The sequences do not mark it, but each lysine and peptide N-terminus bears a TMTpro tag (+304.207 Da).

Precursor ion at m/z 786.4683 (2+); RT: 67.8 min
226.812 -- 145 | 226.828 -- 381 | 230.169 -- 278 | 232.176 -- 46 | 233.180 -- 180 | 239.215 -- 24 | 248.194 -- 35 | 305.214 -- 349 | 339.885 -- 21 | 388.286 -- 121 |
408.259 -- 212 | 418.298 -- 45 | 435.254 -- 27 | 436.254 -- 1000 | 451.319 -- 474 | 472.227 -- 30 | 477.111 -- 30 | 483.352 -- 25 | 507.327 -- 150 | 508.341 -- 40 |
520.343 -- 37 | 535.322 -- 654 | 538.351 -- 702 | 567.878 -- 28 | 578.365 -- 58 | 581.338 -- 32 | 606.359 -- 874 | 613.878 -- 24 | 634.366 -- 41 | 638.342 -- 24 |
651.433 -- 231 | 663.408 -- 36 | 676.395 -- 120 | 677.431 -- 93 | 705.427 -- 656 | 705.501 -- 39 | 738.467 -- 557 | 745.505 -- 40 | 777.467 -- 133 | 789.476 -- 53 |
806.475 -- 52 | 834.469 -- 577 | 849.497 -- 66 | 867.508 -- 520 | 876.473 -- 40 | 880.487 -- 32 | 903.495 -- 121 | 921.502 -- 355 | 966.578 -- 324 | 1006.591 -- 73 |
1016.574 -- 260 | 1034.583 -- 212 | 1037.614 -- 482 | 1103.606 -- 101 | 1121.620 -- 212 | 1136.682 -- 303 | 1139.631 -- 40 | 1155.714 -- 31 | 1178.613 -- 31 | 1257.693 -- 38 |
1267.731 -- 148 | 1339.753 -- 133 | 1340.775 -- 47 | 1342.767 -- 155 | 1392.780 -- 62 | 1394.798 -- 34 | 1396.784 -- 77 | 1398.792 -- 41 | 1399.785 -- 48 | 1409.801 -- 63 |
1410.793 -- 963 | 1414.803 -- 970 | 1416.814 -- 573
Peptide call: MVAVESLSK, near certain
PTMs: only the fixed ones | Theoretical neutral mass: 1570.9250 Da | Explained intensity: 65% | Cleavages seen: 8 of 8 | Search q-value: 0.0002 | Protein: Aminopeptidase N (pepN, Q6MK88) | Protein positions: 854-862 | Protein's organism: Bdellovibrio bacteriovorus | Precursor neutral mass: 1570.922 Da | Residues the ladder does not order: none
Fragment annotation:
- 451.319: y1
- 538.351: y2
- 651.433: y3
- 738.467: y4
- 867.508: y5
- 966.578: y6
- 1037.614: y7
- 1136.682: y8
- 436.254: b1
- 535.322: b2
- 606.359: b3
- 705.427: b4
- 834.469: b5
- 921.502: b6
- 1034.583: b7
- 1121.620: b8
- 520.343: y2-H2O
- 849.497: y5-H2O
- 903.495: b6-H2O
- 1016.574: b7-H2O
- 1103.606: b8-H2O
- 408.259: a1
- 507.327: a2
- 578.365: a3
- 677.431: a4
- 806.475: a5
- 1006.591: a7
- 777.467: prec-H2O++
- 305.214: cleaved tag

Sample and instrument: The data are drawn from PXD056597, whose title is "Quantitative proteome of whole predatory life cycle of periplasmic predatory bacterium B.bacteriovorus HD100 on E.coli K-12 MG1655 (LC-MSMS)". The sample is from Bdellovibrio bacteriovorus HD100. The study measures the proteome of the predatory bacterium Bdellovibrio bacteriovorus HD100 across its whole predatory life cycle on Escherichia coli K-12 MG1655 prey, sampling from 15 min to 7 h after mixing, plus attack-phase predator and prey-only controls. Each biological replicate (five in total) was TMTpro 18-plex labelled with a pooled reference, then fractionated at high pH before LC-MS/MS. Recorded for this sample: strain: HD100 and K-12 MG1655; material: cell pellet; genotype: wild type; medium: Ca/HEPES buffer. Enzymatic digestion was performed using trypsin. Instrument used: Orbitrap Fusion Lumos.